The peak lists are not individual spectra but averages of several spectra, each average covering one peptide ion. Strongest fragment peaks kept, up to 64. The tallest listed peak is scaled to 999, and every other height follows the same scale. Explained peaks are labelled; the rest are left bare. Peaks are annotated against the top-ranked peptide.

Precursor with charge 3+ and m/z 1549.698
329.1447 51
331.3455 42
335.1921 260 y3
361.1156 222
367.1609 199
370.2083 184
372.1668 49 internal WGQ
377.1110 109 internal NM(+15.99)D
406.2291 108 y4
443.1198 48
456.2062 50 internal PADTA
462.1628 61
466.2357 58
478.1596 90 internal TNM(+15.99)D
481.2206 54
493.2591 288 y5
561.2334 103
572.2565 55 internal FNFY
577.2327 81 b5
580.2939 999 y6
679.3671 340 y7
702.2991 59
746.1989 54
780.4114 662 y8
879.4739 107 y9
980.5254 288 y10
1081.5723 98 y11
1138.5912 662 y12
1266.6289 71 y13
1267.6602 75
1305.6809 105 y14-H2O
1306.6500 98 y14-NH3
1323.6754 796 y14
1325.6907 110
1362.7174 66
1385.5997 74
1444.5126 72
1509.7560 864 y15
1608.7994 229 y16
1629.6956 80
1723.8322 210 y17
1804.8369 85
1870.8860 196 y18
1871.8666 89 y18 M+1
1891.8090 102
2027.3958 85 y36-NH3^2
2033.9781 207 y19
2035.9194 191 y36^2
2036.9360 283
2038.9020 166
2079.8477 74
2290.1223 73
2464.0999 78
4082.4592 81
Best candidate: VTNM(+15.99)DPADTATYYC(+57.02)ARDMIFNFYFDVWGQGTTVTVSSASTK, 80%; VTNMDPADTATYYC(+57.02)ARDM(+15.99)IFNFYFDVWGQGTTVTVSSASTK, 5%

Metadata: Frag. method: HCD.